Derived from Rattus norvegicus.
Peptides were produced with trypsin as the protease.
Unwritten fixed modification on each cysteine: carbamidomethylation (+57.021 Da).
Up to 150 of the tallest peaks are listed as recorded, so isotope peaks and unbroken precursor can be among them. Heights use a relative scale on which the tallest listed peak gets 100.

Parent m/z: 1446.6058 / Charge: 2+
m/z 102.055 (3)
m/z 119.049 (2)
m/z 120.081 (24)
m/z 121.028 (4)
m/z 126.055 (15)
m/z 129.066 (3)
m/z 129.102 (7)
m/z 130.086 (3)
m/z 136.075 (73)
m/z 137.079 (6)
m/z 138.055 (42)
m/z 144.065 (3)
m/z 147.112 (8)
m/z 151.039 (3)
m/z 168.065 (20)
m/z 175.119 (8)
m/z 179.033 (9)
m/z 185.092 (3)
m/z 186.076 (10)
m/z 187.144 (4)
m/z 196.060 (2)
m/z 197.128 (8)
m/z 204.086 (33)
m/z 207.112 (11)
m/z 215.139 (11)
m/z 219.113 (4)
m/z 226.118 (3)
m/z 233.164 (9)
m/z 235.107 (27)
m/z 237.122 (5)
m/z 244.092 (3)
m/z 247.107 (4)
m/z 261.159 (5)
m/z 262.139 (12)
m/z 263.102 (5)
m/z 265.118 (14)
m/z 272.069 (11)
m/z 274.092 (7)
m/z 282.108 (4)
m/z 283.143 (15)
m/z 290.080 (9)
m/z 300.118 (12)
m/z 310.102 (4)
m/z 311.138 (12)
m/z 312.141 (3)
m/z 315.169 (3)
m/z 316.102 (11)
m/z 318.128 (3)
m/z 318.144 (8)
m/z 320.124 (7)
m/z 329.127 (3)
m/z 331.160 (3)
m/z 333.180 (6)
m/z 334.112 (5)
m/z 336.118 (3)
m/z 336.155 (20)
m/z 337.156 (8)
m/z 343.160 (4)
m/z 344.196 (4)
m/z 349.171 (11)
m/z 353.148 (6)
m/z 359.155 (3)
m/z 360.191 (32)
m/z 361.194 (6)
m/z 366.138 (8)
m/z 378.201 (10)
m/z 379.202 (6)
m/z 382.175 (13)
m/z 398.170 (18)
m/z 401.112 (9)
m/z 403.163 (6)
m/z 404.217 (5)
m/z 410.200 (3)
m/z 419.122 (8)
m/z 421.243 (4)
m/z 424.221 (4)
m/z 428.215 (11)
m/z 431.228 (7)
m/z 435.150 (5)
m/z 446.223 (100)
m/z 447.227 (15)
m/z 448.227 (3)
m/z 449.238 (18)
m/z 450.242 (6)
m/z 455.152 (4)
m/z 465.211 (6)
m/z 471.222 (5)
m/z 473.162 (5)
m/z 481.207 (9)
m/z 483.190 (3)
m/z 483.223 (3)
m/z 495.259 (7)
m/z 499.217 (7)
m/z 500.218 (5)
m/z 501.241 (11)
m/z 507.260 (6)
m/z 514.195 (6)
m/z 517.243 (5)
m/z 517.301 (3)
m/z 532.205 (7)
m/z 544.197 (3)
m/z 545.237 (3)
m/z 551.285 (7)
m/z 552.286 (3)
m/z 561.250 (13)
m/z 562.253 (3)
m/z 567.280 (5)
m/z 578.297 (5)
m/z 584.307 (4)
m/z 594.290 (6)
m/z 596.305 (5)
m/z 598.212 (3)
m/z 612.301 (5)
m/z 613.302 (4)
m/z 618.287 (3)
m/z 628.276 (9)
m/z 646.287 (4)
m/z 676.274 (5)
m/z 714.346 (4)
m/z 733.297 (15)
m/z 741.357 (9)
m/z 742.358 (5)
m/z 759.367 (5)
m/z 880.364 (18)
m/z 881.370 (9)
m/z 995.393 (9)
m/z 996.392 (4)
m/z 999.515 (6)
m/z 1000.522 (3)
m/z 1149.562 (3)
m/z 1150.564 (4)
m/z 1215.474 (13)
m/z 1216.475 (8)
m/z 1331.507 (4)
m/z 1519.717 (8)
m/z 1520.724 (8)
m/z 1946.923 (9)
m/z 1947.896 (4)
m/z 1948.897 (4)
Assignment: LTYAYFIGGDAGDAFDGYDFGDDPSDK (confidence 0.99)
Modifications: none
Molecular formula: C131H174N28O47
Precursor mass error: -4.0 ppm
Backbone bonds with an ion: 15 of 26
Protein match: Fibrinogen gamma chain (Fgg, P02680)
Protein positions: 302-328
Order not fixed by the main ion series: L1-T2, I7-D16, G17-Y18
Labelled peaks:
446.223 → y4
136.075 → imm Y
360.191 → b3-H2O
235.107 → internal-YA
120.081 → imm F
336.155 → internal-TYA
880.364 → y8
398.170 → internal-YAY
449.238 → b4
447.227 → y4 13C
733.297 → y7
283.143 → internal-YF-CO
265.118 → internal-TY
1215.474 → y11
561.250 → y5
382.175 → internal-AYF
311.138 → internal-YF
262.139 → y2
300.118 → internal-DPS
428.215 → y4-H2O
215.139 → b2
349.171 → y3
207.112 → internal-YA-CO
378.201 → b3
233.164 → internal-FI-CO
741.357 → b6-H2O
995.393 → y9
881.370 → y8 13C
337.156 → internal-TYA 13C
1216.475 → y11 13C
318.144 → internal-TYA-H2O
147.112 → y1
197.128 → b2-H2O
499.217 → internal-TYAY
495.259 → internal-AYFI
431.228 → b4-H2O
320.124 → internal-FDG
129.102 → y1-H2O
450.242 → b4 13C
137.079 → imm Y 13C
361.194 → b3-H2O 13C
594.290 → b5-H2O
237.122 → internal-TY-CO
435.150 → internal-DFGD
261.159 → internal-FI
612.301 → b5
500.218 → internal-TYAY 13C
263.102 → internal-FD
742.358 → b6-H2O 13C
676.274 → y6
759.367 → b6
421.243 → a4
187.144 → a2
247.107 → internal-TY-H2O
219.113 → internal-AF
343.160 → internal-IGGD
584.307 → a5
996.392 → y9 13C
424.221 → internal-YFI
282.108 → internal-DPS-H2O
448.227 → y4 13C2
562.253 → y5 13C
185.092 → internal-PS
336.118 → internal-DGY
244.092 → internal-GDA
331.160 → y3-H2O
312.141 → internal-YF 13C
130.086 → y1-NH3
129.066 → internal-AG
545.237 → internal-YAYF